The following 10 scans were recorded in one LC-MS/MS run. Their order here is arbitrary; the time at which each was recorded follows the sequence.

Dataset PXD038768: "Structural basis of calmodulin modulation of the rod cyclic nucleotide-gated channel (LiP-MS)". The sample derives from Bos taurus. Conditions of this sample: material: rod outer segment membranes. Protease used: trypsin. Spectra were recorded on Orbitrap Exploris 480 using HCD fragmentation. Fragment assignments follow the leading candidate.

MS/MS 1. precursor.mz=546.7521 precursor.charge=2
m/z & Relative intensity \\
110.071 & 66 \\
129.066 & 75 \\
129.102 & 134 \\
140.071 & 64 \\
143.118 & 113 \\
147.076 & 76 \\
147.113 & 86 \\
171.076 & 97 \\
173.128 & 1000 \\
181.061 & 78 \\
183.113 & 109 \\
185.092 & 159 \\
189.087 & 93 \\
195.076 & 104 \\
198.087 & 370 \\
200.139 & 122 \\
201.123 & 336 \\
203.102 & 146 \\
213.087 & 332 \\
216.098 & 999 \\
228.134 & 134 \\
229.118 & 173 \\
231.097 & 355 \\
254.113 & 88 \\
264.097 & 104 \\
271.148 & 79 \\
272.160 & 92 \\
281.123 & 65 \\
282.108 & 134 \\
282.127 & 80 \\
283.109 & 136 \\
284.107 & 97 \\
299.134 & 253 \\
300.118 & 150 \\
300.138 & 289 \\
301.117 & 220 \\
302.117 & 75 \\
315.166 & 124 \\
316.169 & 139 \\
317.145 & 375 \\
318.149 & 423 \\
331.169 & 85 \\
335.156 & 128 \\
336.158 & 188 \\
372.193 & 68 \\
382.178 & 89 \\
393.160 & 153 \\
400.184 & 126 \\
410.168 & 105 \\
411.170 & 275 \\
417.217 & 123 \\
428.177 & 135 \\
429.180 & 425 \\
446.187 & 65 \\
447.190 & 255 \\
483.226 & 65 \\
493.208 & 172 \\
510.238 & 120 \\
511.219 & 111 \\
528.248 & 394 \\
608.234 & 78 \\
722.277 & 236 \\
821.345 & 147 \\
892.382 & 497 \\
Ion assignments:
a2: 173.128
y8: 892.382
b2: 201.123
y6: 722.277
y4: 493.208
y7: 821.345
y1-H2O: 129.102
int. AVND: 400.184
y3-H2O: 315.166
y2-H2O: 200.139
b2-H2O: 183.113
b3: 272.160
y1: 147.113
y5: 608.234
Suggested sequence: TVAVNDC(cam)DAK, high
Elution time: 22.0 minutes

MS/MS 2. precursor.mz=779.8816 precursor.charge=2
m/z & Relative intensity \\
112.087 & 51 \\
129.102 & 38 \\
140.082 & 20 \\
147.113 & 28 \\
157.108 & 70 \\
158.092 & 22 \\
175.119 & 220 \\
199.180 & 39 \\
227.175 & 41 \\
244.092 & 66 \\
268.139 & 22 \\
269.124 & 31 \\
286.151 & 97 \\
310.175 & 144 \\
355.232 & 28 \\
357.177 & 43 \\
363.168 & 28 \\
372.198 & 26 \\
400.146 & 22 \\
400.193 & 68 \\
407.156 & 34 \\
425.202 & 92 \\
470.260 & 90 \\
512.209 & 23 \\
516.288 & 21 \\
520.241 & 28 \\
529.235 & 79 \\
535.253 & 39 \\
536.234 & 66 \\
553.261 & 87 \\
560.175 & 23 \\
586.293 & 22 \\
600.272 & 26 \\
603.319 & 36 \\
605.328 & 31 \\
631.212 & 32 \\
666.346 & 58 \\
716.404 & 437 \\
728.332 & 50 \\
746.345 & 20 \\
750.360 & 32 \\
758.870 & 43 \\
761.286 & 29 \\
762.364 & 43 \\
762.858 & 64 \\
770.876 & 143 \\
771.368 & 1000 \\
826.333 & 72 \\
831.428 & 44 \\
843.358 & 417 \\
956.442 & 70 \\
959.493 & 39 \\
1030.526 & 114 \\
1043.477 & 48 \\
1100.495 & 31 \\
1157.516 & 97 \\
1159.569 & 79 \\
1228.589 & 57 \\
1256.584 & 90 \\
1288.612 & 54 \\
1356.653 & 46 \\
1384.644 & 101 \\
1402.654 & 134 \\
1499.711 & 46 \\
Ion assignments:
parent-NH3^2: 771.368
y7: 716.404
b7: 843.358
y1: 175.119
parent-H2O^2: 770.876
y13: 1402.654
y10: 1030.526
b13: 1384.644
y2-NH3: 286.151
b11: 1157.516
b12: 1256.584
y11: 1159.569
b4: 529.235
b7-NH3: 826.333
b8: 956.442
y1-H2O: 157.108
b3: 400.193
int. NE: 244.092
a12: 1228.589
y12: 1288.612
immonium R-NH3: 112.087
b6: 728.332
b9: 1043.477
a13: 1356.653
y8: 831.428
int. QDL: 357.177
y9: 959.493
y6: 603.319
b10: 1100.495
b5: 600.272
a3: 372.198
b4-NH3: 512.209
y6-NH3: 586.293
y1-NH3: 158.092
y5: 516.288
Suggested sequence: RNEEAQDLSGGVQR, high
Elution time: 30.4 minutes

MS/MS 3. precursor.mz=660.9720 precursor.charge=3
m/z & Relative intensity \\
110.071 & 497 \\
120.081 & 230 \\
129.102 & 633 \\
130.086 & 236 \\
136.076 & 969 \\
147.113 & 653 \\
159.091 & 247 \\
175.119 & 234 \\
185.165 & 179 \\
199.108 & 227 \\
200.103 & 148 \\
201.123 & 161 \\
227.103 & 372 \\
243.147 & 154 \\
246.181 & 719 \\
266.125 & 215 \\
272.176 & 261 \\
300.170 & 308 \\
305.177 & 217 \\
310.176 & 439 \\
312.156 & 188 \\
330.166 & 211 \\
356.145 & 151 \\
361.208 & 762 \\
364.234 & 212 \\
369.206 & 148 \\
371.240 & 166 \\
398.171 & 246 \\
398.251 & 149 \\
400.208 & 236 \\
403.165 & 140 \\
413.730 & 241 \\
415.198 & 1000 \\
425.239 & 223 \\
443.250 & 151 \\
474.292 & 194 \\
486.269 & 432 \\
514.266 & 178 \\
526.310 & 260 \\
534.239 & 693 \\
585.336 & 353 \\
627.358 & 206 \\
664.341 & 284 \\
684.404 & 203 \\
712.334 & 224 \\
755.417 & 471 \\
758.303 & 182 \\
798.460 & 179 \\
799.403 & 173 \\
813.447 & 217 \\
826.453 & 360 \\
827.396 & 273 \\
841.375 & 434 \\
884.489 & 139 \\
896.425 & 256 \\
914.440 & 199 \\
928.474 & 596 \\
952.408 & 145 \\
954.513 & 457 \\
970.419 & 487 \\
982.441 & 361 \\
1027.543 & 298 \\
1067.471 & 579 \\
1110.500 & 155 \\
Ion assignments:
immonium Y: 136.076
y8^2: 534.239
y1: 147.113
y1-H2O: 129.102
y8: 1067.471
immonium H: 110.071
y7: 970.419
y2: 310.176
y6: 841.375
b6: 664.341
b7: 827.396
b8-H2O: 896.425
y1-NH3: 130.086
y5: 712.334
b3: 364.234
b8: 914.440
int. PEEC(cam)LE: 758.303
int. PEE: 356.145
y7-H2O: 952.408
int. EC(cam)L: 403.165
Suggested sequence: IIHQDGYSPEEC(cam)LEYK, high
Elution time: 61.0 minutes

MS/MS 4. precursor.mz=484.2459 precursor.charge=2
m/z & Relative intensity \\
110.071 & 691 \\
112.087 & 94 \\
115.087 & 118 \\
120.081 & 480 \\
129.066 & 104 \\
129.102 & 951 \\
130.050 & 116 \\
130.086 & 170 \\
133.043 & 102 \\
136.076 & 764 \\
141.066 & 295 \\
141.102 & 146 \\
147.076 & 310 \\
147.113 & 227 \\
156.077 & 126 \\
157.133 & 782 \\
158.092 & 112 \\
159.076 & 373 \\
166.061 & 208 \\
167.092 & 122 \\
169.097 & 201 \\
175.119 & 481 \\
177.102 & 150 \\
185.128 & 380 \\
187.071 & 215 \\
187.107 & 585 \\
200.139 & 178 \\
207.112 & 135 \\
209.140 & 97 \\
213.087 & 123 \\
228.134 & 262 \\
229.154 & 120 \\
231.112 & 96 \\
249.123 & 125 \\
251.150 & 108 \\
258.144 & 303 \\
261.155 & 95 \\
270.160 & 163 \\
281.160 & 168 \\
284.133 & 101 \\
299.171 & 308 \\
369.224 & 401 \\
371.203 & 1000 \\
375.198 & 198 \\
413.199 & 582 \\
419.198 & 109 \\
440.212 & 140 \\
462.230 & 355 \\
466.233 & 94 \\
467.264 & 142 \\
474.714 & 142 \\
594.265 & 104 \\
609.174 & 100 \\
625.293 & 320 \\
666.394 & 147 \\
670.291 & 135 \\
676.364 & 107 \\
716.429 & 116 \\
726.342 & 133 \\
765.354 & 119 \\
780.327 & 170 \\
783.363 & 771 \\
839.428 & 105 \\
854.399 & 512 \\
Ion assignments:
y1-H2O: 129.102
a2: 157.133
y8: 783.363
immonium Y: 136.076
y9: 854.399
b2: 185.128
y5: 462.230
y6: 625.293
y1: 147.113
y4: 375.198
y1-NH3: 130.086
y7: 726.342
y8-H2O: 765.354
y2: 261.155
Suggested sequence: LAGTYSGGNK, high
Elution time: 19.0 minutes

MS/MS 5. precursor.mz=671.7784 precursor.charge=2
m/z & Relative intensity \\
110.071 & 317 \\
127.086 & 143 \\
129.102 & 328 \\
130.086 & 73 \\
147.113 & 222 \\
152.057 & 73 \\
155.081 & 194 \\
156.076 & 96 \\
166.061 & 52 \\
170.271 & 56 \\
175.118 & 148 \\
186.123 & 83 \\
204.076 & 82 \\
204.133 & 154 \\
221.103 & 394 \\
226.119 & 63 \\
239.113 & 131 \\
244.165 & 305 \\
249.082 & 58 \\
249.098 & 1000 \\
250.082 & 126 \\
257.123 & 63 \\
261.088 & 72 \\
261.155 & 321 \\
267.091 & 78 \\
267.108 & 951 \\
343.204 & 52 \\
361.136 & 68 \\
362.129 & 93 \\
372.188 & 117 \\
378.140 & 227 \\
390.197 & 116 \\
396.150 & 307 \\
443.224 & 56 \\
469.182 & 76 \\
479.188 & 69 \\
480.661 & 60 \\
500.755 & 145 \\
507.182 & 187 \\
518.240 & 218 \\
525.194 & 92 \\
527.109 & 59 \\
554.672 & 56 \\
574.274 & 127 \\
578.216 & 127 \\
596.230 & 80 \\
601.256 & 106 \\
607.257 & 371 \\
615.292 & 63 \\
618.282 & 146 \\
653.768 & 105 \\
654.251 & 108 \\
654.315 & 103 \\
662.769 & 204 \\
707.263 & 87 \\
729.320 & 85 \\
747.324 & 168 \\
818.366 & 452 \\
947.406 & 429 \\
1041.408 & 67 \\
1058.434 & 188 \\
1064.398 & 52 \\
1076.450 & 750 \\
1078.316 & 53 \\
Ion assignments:
b2-H2O: 249.098
b2: 267.108
y10: 1076.450
y8: 818.366
y9: 947.406
y11^2: 607.257
y1-H2O: 129.102
y3: 261.155
immonium H: 110.071
b3: 396.150
b3-H2O: 378.140
y1: 147.113
parent-H2O^2: 662.769
y10-H2O: 1058.434
b4-H2O: 507.182
y7: 747.324
y2: 204.133
y6: 618.282
a2: 239.113
b5-H2O: 578.216
y4-H2O: 372.188
y4: 390.197
y6-NH3: 601.256
b4: 525.194
b6-H2O: 707.263
y7-H2O: 729.320
y2-H2O: 186.123
b5: 596.230
y1-NH3: 130.086
b9-H2O: 1064.398
Suggested sequence: EHEEAENNEGGK, high
Elution time: 2.3 minutes

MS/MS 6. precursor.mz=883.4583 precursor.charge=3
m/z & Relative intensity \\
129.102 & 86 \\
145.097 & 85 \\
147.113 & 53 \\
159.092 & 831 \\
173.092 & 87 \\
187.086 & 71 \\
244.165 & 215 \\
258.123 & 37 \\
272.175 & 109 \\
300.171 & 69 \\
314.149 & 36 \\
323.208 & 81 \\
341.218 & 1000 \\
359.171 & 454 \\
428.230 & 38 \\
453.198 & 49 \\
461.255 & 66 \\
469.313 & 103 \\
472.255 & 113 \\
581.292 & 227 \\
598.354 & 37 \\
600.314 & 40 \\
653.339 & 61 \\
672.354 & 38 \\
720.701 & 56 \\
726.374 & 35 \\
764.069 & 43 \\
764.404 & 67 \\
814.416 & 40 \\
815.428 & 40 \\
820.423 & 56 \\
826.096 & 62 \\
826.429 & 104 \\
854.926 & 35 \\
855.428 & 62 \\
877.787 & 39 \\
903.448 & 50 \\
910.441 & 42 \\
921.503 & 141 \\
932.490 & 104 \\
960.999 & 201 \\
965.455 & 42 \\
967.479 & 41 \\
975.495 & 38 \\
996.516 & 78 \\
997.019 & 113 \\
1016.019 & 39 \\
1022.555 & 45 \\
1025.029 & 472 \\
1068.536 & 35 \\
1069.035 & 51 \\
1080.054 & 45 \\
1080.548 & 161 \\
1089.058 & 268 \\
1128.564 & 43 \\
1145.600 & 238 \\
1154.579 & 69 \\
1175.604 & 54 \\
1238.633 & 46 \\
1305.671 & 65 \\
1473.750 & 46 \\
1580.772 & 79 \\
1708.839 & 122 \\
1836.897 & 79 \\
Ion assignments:
y3: 341.218
immonium W: 159.092
y20^2: 1025.029
b3: 359.171
y21^2: 1089.058
y22^2: 1145.600
int. PPEEK: 581.292
y2: 244.165
y18^2: 960.999
y21-NH3^2: 1080.548
y8: 921.503
b4: 472.255
y19^2+i: 997.019
int. WL-CO: 272.175
y17^2: 932.490
y23^3+i: 826.429
y4: 469.313
b2: 173.092
y1-H2O: 129.102
a2: 145.097
y3-H2O: 323.208
y19^2: 996.516
int. WL: 300.171
b22^2: 1154.579
y22^3+i: 764.404
y8^2: 461.255
y12: 1305.671
b17-H2O^2: 855.428
y23^3: 826.096
y12^2: 653.339
b11: 1175.604
y1: 147.113
int. PPEE: 453.198
y14: 1473.750
y23^2: 1238.633
y21-H2O^2: 1080.054
y9: 1022.555
y22^3: 764.069
y15^2: 815.428
b5: 600.314
parent-NH3^3: 877.787
y20-H2O^2: 1016.019
b13^2: 672.354
int. WLQ: 428.230
y5: 598.354
int. AW: 258.123
Suggested sequence: TAWLQGAGPHRPAPGETPPEEKPPK, high
Elution time: 54.9 minutes

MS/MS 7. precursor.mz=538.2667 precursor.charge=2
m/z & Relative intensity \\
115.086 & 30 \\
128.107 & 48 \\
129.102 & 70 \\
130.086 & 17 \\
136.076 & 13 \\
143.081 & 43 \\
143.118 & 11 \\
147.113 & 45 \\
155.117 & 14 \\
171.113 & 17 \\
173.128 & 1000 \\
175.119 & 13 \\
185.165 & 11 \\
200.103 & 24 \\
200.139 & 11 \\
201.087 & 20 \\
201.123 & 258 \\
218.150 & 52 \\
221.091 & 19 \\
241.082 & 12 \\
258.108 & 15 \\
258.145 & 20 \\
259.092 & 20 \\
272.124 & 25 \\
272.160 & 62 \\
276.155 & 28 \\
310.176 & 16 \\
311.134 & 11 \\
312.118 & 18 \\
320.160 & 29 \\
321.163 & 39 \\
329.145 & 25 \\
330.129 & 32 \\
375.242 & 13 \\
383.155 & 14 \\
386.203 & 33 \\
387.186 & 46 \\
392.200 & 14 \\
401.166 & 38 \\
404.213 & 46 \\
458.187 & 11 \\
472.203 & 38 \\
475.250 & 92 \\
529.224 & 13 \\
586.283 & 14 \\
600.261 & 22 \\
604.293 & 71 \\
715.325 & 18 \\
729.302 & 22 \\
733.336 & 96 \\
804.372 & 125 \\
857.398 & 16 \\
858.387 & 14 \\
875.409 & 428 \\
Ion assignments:
a2: 173.128
y8: 875.409
b2: 201.123
y7: 804.372
y6: 733.336
y4: 475.250
y5: 604.293
y1-H2O: 129.102
b3: 272.160
y3: 404.213
y3-NH3: 387.186
y1: 147.113
int. AA: 143.081
int. AAEE: 401.166
y3-H2O: 386.203
int. AEE: 330.129
int. AA-CO: 115.086
y2: 276.155
int. AAE: 272.124
int. EAQ: 329.145
int. AQ: 200.103
int. AE: 201.087
int. EE: 259.092
y2-H2O: 258.145
int. AEE-H2O: 312.118
y6-H2O: 715.325
int. VA: 171.113
y1-NH3: 130.086
y8-H2O: 857.398
int. QE: 258.108
y8-NH3: 858.387
y5-H2O: 586.283
int. EE-H2O: 241.082
int. EAQ-H2O: 311.134
int. EEAQ: 458.187
int. VA-CO: 143.118
Suggested sequence: TVAAEEAQEK, high
Elution time: 17.8 minutes

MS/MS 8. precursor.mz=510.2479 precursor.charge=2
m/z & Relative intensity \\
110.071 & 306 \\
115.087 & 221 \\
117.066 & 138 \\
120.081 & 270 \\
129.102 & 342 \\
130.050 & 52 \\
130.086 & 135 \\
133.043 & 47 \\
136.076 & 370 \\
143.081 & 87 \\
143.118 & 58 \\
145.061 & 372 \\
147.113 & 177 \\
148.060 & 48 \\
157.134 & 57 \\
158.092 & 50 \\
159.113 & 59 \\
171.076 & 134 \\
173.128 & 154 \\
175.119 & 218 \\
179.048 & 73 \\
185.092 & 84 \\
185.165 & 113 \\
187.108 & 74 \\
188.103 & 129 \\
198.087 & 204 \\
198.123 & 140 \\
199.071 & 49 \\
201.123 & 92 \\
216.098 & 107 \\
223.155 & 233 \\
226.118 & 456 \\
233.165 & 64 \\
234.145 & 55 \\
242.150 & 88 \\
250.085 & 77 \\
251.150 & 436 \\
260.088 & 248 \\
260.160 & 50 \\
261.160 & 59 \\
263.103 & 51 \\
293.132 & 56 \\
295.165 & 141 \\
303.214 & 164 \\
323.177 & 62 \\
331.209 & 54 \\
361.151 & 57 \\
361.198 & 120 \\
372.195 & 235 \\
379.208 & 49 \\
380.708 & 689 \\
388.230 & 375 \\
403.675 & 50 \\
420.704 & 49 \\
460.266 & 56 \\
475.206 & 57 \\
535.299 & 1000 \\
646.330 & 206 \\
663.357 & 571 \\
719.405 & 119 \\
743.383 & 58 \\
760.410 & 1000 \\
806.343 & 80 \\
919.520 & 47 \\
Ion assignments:
y7: 760.410
y5: 535.299
y7^2: 380.708
y6: 663.357
int. PQ: 226.118
y4: 388.230
b2: 145.061
immonium F: 120.081
b3: 260.088
y7-NH3^2: 372.195
y1: 175.119
y6-NH3: 646.330
int. PQ-CO: 198.123
a2: 117.066
y7-NH3: 743.383
y3: 331.209
y1-NH3: 158.092
Suggested sequence: SGDPQFGGVR, high
Elution time: 38.9 minutes

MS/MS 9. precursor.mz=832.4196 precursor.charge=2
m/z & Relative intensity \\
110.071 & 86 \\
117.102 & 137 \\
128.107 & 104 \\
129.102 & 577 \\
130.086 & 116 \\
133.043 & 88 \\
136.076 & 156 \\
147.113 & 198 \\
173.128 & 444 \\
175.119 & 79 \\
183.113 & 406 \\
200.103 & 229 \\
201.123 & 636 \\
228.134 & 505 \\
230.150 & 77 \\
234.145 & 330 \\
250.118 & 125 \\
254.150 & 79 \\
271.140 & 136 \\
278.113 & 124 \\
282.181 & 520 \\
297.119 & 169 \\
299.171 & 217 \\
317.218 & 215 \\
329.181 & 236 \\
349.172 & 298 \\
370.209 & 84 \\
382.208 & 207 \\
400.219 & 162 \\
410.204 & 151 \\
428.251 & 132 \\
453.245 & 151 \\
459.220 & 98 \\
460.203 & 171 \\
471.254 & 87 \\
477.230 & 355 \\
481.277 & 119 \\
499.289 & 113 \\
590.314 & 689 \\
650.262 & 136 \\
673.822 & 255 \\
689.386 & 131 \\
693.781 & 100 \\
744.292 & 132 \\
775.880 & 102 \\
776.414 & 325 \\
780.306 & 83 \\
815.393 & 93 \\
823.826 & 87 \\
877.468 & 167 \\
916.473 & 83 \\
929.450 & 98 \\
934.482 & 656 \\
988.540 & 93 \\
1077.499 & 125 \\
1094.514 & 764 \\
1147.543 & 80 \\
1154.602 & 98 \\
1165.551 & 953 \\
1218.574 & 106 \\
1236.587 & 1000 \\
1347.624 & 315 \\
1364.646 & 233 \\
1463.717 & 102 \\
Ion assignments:
y12: 1236.587
y11: 1165.551
y10: 1094.514
y5: 590.314
y9: 934.482
b2: 201.123
y1-H2O: 129.102
b3-H2O: 282.181
int. VQ: 228.134
a2: 173.128
b2-H2O: 183.113
y4: 477.230
y2: 234.145
y7: 776.414
y13-NH3: 1347.624
y3: 349.172
y13-H2O^2: 673.822
int. TVQ: 329.181
y13: 1364.646
int. QA: 200.103
int. VQA: 299.171
y1: 147.113
y4-NH3: 460.203
y8: 877.468
int. TVQA: 400.219
int. QAA: 271.140
b4: 428.251
y6: 689.386
b5-H2O: 481.277
y1-NH3: 130.086
b5: 499.289
y12-H2O: 1218.574
y14: 1463.717
y4-H2O: 459.220
immonium C(cam): 133.043
int. VQAA: 370.209
y9-H2O: 916.473
y11-H2O: 1147.543
Suggested sequence: VTVQAAC(cam)GTSVLQDSK, high
Elution time: 59.0 minutes

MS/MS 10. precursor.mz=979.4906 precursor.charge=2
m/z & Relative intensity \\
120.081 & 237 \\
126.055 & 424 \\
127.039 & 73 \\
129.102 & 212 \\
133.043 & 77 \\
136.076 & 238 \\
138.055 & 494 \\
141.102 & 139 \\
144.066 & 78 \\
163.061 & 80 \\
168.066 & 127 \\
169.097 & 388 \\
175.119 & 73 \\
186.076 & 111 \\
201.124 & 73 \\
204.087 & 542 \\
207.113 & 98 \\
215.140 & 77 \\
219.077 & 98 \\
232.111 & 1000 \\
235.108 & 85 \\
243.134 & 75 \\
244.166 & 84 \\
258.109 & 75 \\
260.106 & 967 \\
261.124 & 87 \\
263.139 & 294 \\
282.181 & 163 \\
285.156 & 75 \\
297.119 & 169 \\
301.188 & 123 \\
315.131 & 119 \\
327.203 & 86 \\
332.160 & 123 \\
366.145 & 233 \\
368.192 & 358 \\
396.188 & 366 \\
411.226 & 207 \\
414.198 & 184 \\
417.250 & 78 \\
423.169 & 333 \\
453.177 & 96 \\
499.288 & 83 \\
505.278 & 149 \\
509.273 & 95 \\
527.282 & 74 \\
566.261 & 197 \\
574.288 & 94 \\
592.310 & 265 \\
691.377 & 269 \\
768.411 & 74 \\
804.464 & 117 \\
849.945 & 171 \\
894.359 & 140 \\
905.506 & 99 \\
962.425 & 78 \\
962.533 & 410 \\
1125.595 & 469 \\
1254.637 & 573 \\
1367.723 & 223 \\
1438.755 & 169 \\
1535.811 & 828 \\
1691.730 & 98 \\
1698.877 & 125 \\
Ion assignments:
a2: 232.111
b2: 260.106
y15: 1535.811
y12: 1254.637
y11: 1125.595
y10: 962.533
int. PA: 169.097
b3: 423.169
int. VY: 263.139
y7: 691.377
y6: 592.310
immonium Y: 136.076
immonium F: 120.081
y13: 1367.723
y1-H2O: 129.102
int. PAIE: 411.226
y16^2: 849.945
y14: 1438.755
int. PAI: 282.181
y5: 505.278
int. PA-CO: 141.102
y16: 1698.877
y3: 301.188
int. YPA: 332.160
y8: 804.464
y9: 905.506
int. PAIEY: 574.288
int. YP: 261.124
y2: 244.166
a1: 133.043
int. TI: 215.140
int. IE: 243.134
y15^2: 768.411
Suggested sequence: C(cam)VYPAIEYGTIVSGFGPK, high
Elution time: 116.8 minutes